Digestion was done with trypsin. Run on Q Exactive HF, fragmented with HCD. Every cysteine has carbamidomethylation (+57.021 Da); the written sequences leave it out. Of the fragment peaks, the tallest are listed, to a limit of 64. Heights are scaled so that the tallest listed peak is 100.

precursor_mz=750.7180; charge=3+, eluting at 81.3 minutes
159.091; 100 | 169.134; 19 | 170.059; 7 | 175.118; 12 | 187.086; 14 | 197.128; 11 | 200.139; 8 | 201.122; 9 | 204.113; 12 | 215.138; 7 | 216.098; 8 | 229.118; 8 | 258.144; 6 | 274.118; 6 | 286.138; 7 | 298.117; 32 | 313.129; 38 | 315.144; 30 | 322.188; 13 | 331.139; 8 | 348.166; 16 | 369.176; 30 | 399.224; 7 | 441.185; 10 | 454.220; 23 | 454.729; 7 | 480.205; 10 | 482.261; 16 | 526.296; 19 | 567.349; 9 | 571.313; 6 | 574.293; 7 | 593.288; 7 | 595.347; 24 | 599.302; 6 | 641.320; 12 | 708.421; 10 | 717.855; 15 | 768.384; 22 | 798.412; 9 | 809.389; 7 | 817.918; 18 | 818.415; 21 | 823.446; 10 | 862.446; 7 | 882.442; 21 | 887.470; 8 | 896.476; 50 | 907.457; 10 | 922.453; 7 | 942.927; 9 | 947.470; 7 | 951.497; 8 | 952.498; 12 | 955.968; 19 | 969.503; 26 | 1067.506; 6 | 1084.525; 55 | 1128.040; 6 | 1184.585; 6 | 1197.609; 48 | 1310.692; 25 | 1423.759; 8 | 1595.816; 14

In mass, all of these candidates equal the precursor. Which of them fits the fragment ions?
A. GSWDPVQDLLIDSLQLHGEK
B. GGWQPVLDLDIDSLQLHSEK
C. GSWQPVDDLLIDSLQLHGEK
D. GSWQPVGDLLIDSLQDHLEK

D, peptide GSWQPVGDLLIDSLQDHLEK. Matched b and y ions: 1 for A, 0 for B, 4 for C and 12 for D.

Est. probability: 0.99
Labelled peaks:
* 159.091 = imm(W)
* 1084.525 = y9
* 896.476 = y16 2+
* 1197.609 = y10
* 313.129 = b3-H2O
* 369.176 = internal PVGD
* 315.144 = internal WQ
* 969.503 = y8
* 1310.692 = y11
* 595.347 = internal PVGDLL
* 169.134 = internal PV-CO
* 526.296 = y4
* 482.261 = internal PVGDL
* 1595.816 = y14
* 641.320 = y5
* 197.128 = internal PV
* 441.185 = b4-H2O
* 798.412 = y14 2+
* 201.122 = internal SL
* 1423.759 = y12
* 951.497 = y8-H2O
* 229.118 = internal DL
* 887.470 = y16-H2O 2+
* 331.139 = b3
* 399.224 = internal GDLL
* 286.138 = internal GDL
* 599.302 = y10 2+
* 274.118 = internal SW
* 258.144 = y2-H2O
* 1067.506 = y9-NH3